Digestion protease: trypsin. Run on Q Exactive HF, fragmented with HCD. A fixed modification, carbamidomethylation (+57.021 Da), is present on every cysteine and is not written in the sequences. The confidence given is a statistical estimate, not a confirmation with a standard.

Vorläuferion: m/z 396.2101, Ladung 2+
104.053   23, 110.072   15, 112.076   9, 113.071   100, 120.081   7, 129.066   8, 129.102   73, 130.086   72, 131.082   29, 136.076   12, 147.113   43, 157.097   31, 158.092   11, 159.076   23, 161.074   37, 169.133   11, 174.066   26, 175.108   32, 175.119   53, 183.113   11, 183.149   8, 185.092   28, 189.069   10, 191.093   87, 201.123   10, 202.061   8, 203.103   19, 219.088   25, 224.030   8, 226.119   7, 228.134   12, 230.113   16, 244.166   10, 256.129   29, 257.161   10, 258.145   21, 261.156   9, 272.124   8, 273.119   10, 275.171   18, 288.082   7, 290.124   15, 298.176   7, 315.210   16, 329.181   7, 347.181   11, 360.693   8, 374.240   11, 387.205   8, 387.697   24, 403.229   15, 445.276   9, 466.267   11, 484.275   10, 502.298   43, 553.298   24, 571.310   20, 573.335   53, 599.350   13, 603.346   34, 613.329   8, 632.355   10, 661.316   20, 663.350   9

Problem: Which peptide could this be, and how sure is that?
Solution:
- GMTGAVQK (confidence 90%)

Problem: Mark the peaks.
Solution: 104.053 [Imm-M], 129.102 [y1-H2O], 130.086 [y1-NH3], 147.113 [y1], 161.074 [a2], 189.069 [b2], 228.134 [int GAV], 230.113 [int TGA], 257.161 [y2-H2O], 258.145 [y2-NH3], 275.171 [y2], 329.181 [int TGAV], 374.240 [y3], 387.205 [precursor-H2O²⁺], 387.697 [precursor-NH3²⁺], 445.276 [y4], 502.298 [y5], 603.346 [y6]